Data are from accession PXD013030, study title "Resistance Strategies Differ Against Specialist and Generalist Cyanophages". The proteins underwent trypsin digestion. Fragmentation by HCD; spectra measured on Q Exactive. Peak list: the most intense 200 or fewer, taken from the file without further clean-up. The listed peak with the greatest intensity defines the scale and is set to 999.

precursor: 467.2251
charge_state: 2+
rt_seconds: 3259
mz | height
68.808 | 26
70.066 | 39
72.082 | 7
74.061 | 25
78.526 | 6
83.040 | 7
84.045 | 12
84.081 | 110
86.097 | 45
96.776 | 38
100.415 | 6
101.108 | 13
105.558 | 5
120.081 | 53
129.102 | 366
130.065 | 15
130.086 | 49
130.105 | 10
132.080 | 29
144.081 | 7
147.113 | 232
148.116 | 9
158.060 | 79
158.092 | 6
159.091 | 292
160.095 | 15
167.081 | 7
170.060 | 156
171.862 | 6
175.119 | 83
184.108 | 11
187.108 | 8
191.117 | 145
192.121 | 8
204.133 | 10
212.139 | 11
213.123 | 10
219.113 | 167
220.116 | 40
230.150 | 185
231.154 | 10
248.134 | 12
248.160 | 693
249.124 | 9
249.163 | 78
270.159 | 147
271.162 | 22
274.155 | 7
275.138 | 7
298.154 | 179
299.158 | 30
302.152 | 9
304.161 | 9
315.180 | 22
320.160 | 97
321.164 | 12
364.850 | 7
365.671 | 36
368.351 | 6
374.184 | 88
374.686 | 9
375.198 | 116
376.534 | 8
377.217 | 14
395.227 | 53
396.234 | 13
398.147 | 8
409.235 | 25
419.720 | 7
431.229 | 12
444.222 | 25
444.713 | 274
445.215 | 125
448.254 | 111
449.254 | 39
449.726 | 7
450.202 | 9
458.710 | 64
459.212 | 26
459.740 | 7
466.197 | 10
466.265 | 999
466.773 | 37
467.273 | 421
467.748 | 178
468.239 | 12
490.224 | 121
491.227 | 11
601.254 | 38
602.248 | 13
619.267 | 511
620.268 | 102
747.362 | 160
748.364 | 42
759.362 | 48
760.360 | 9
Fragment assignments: E-H2O immonium at 84.05, K-NH3 immonium at 84.08, K immonium at 101.11, y1-NH3 at 158.09, W immonium at 159.09, W immonium isotope at 160.10, y1 at 175.12, b2-NH3 at 298.15, b2-NH3 isotope at 299.16, y2 at 304.16, b2 at 315.18, y6-NH3^2+ at 365.67, y6^2+ at 374.18, y6^2+ isotope at 374.69, y3 at 375.20, b3 at 444.22, precursor-NH3^2+ at 458.71, precursor-NH3^2+ isotope at 459.21, y4 at 490.22, y4 isotope at 491.23, y5-H2O at 601.25, y5 at 619.27, y5 isotope at 620.27, y6 at 747.36, y6 isotope at 748.36
Proposed peptides:
1. WKEDAER (confidence 99%)
Modifications: none; Molecular formula: C40H60N12O14; Calculated monoisotopic mass: 932.4352 Da; Matched intensity: 28%; Bond coverage: 6 of 6; Order not shown by the fragments: none